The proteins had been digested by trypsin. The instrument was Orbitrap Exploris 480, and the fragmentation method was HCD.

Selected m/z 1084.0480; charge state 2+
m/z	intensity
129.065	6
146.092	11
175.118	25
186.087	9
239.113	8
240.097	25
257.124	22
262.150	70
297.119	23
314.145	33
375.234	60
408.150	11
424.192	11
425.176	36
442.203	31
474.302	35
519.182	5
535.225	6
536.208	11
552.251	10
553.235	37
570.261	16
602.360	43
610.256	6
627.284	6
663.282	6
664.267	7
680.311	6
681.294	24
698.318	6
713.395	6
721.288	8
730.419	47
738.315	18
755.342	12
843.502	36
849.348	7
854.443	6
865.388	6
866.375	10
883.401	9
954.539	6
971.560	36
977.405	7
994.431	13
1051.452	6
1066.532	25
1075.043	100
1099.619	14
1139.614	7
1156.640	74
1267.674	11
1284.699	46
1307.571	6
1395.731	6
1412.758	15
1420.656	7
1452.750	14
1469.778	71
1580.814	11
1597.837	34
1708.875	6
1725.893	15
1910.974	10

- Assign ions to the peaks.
  175.118 y_1; 262.150 y_2; 375.234 y_3; 474.302 y_4; 602.360 y_5; 730.419 y_6; 843.502 y_7; 971.560 y_8; 1099.619 y_9; 1156.640 y_10; 1284.699 y_11; 1412.758 y_12; 1469.778 y_13; 1597.837 y_14; 1725.893 y_15; 1910.974 y_17; 257.124 b_2; 314.145 b_3; 442.203 b_4; 570.261 b_5; 698.318 b_6; 755.342 b_7; 883.401 b_8; 713.395 y_6-NH3; 954.539 y_8-NH3; 1139.614 y_10-NH3; 1267.674 y_11-NH3; 1395.731 y_12-NH3; 1452.750 y_13-NH3; 1580.814 y_14-NH3; 1708.875 y_15-NH3; 854.443 y_15-H2O^2; 239.113 b_2-H2O; 240.097 b_2-NH3; 297.119 b_3-NH3; 424.192 b_4-H2O; 425.176 b_4-NH3; 552.251 b_5-H2O; 553.235 b_5-NH3; 680.311 b_6-H2O; 681.294 b_6-NH3; 738.315 b_7-NH3; 865.388 b_8-H2O; 866.375 b_8-NH3; 994.431 b_9-NH3; 1051.452 b_10-NH3; 1307.571 b_12-NH3; 1420.656 b_13-NH3; 1075.043 prec-H2O^2; 186.087 internal-QG

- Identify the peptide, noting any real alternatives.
  QQGQQQGQQGQQLQQVISR
Confidence in the match: 99%